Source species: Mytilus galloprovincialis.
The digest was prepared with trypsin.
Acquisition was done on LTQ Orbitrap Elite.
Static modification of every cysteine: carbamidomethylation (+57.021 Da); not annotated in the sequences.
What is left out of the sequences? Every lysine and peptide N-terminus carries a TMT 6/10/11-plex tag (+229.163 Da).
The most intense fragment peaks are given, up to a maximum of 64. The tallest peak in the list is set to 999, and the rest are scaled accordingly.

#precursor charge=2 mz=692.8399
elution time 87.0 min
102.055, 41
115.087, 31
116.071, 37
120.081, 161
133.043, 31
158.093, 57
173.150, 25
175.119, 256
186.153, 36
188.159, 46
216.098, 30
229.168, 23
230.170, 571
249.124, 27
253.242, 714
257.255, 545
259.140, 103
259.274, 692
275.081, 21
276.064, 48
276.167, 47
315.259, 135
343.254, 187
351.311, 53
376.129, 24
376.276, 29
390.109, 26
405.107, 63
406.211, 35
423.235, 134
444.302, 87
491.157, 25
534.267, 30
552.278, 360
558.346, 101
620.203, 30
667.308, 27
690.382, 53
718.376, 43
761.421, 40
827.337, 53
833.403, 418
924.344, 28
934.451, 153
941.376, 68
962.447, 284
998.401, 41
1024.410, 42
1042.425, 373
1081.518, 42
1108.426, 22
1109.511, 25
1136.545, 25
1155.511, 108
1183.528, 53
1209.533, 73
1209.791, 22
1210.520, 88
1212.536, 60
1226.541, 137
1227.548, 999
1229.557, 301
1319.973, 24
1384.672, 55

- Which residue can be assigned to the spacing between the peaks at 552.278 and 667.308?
  The step is 115.030; aspartate (D) has residue mass 115.027 and matches it.

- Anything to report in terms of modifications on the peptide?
  No.

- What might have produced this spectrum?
  ITNCDEFTR (0.99)

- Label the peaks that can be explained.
  102.055: imm E
120.081: imm F
133.043: imm C(cam)
158.093: y1-NH3+
175.119: y1+
230.170: tag ion
259.140: y2-NH3+
276.167: y2+
315.259: a1+
343.254: b1+
376.129: int. TNC
390.109: int. NCD
405.107: int. CDE
406.211: y3-NH3+
423.235: y3+
444.302: b2+
491.157: int. TNCD
534.267: y4-H2O+
552.278: y4+
558.346: b3+
667.308: y5+
690.382: a4+
718.376: b4+
827.337: y6+
833.403: b5+
924.344: y7-NH3+
934.451: a6+
941.376: y7+
962.447: b6+
1024.410: y8-H2O+
1042.425: y8+
1081.518: a7+
1109.511: b7+
1384.672: prec+

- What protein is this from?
  EF-hand domain-containing family member C2 (MGAL_10B086786, A0A8B6FB46), residues 179 to 187; it is shared, with other genes numbering 1.

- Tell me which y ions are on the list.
  y1, y2, y3, y4, y5, y6, y7 and y8.